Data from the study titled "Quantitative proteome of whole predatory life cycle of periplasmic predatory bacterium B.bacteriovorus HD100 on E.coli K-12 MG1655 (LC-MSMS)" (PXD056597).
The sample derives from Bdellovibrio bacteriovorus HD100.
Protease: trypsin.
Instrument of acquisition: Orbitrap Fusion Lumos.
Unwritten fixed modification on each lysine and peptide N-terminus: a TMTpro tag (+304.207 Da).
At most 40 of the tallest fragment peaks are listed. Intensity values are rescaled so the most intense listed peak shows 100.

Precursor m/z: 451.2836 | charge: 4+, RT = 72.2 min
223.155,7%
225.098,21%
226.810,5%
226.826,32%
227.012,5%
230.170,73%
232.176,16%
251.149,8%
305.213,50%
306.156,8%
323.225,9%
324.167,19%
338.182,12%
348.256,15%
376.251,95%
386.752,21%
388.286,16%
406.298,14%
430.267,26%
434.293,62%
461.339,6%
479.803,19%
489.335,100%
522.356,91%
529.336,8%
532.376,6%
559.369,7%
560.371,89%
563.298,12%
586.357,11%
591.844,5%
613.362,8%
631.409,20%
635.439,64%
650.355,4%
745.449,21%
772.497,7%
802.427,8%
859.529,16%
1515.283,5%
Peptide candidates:
  ALAANVVSHLAK, 0.99
PTMs: only the fixed ones
Formula: C69[13C]14H142N18[15N]4O21
Mass error: -1.0 ppm
Intensity explained: 79%
Source protein: Elongation factor Ts (tsf, P61331)
Protein positions: 90-101
Species: Bdellovibrio bacteriovorus
Observed mass: 1801.105 Da
Order not shown by the fragments: A11-K12
Fragment assignments: 223.155 internal HL-CO, 225.098 internal SH, 251.149 internal HL, 305.213 cleaved tag, 306.156 internal VSH-H2O, 324.167 internal VSH, 338.182 internal SHL, 348.256 a1, 376.251 b1, 386.752 y4^2, 430.267 y5^2, 434.293 y1-NH3, 461.339 a2, 479.803 y6^2, 489.335 b2, 522.356 y2, 529.336 y7^2, 532.376 a3, 560.371 b3, 586.357 y8^2, 613.362 y9-NH3^2, 631.409 b4, 635.439 y3, 745.449 b5, 772.497 y4, 859.529 y5